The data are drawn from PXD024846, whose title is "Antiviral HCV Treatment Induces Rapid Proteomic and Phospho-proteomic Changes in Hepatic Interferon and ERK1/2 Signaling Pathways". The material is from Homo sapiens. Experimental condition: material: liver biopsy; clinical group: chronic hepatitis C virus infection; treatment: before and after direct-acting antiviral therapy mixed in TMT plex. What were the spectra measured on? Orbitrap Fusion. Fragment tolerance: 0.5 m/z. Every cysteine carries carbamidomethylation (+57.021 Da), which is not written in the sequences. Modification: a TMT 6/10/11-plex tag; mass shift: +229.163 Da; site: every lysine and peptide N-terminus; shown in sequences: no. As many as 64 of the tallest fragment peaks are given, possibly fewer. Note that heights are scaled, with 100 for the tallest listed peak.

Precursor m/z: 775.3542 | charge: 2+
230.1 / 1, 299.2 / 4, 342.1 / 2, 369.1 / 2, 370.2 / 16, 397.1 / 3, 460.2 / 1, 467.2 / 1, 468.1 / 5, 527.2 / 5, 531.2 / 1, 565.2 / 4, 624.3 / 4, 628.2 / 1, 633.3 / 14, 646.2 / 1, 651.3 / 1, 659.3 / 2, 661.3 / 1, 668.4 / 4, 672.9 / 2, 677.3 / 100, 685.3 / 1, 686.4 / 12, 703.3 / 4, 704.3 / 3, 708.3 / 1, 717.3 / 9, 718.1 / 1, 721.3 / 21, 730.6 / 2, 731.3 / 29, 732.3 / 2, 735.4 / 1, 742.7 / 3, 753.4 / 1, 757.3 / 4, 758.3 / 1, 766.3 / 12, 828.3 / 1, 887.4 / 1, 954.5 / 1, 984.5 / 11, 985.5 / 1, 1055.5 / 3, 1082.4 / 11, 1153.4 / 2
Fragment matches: 527.2 y5, 624.3 y6, 721.3 y7, 1082.4 y10, 1153.4 y11, 397.1 b1, 468.1 b2, 565.2 b3, 703.3 y7-H2O, 887.4 y9-H3PO4, 984.5 y10-H3PO4, 1055.5 y11-H3PO4, 370.2 b2-H3PO4, 467.2 b3-H3PO4, 731.3 b5-H3PO4, 828.3 b6-H3PO4, 766.3 prec-H2O 2+, 732.3 b5-H3PO4 isotope
Best candidate: S[Phospho]APPS[Phospho]PPPPGTR
Chance of being right: 0.99
Mods: phosphorylation on S1 and phosphorylation on S5
Error: -0.2 ppm
Bond coverage: 6 of 11
Precursor neutral mass: 1548.694 Da
Stretches of unproven order: P4-S5, P8-R12